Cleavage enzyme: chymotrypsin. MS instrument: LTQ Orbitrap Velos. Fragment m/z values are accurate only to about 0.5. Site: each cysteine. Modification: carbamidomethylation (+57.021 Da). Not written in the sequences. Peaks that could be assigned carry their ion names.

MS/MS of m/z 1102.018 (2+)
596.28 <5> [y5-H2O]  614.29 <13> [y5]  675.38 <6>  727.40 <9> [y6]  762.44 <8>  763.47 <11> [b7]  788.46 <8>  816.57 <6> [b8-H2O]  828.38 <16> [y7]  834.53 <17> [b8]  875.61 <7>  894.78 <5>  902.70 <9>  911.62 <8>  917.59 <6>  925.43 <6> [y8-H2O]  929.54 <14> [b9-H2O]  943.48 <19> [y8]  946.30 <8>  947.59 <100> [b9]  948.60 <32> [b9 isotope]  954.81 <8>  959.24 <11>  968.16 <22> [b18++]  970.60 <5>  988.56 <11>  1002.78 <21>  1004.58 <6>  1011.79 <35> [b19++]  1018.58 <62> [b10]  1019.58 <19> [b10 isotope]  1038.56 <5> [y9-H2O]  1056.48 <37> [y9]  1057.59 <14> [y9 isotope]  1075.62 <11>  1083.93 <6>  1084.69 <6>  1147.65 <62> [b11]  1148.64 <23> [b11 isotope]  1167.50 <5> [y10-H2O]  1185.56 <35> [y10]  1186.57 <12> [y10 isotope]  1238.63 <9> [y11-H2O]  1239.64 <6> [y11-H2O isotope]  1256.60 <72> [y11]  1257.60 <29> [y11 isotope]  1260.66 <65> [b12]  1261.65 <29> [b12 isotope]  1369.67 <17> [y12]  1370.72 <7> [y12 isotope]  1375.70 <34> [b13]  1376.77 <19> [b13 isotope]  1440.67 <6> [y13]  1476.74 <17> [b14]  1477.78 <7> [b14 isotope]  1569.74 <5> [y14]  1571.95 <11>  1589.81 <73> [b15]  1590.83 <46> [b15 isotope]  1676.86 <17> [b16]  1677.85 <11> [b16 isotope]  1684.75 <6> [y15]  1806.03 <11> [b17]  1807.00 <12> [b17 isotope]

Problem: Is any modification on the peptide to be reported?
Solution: No modification to report.

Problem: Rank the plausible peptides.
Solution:
1. AKTAFDEAIAELDTLSEESY [confident]

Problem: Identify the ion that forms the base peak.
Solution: The signal at m/z 947.59 is annotated b9: the first 9 residues (AKTAFDEAI), charge 1+.

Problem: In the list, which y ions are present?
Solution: y5, y6, y7, y8, y9, y10, y11, y12, y13, y14 and y15.

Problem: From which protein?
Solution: 14-3-3 protein zeta/delta (YWHAZ, P63104), residues 192 to 211.

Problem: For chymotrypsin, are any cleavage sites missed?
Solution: Missed sites: 3, after F5, L12 and L15.